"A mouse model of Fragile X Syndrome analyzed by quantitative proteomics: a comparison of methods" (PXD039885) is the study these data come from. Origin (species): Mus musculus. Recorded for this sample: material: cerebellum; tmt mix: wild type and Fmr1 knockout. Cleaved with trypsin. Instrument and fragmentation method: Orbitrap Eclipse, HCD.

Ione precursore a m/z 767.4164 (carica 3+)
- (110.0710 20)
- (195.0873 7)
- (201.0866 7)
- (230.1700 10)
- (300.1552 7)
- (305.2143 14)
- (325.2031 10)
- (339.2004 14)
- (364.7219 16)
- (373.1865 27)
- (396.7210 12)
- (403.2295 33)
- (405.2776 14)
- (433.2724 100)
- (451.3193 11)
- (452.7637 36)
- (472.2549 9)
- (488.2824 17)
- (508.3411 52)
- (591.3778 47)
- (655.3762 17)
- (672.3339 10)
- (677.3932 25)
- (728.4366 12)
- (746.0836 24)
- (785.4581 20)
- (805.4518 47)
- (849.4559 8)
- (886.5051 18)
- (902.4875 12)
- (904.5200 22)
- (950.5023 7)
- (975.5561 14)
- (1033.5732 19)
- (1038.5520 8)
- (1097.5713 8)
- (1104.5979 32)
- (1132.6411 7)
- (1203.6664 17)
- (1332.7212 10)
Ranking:
* (tmtpro)-QPFQVAEVFTGHM(ox)GK(tmtpro): 99%
PTMs: a TMTpro tag on the N-terminus, oxidation on M13 and a TMTpro tag on K15; Calculated mass: 2299.2280 Da; Share of listed intensity explained: 82%; Cleavages seen: 13 of 14; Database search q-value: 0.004; From protein: ATP synthase F(1) complex catalytic subunit beta, mitochondrial (Atp5f1b, P56480); Taxon: Mus musculus; Neutral mass: 2299.227 Da; Cleavage: one end was not made by the enzyme
Peak annotations:
  433.27 b1
  508.34 y2
  591.38 y3-CH4SO
  805.45 b4
  1104.60 b7
  373.19 internal-PFQ
  677.39 b3
  746.08 precursor-CH4SO^3
  904.52 b5
  110.07 imm H
  785.46 y5-CH4SO
  1033.57 y7-CH4SO
  886.51 b5-H2O
  655.38 y3
  1203.67 b8
  364.72 y4-CH4SO^2
  305.21 whole tag
  405.28 a1
  975.56 b6
  728.44 y4-CH4SO
  396.72 y4^2
  451.32 y1
  672.33 internal-PFQVAE
  1332.72 b9-H2O
  472.25 internal-PFQV
  849.46 y5
  1097.57 y7
  950.50 y6
  1132.64 y8-CH4SO
  300.16 internal-VAE
  201.09 internal-AE
  195.09 internal-GH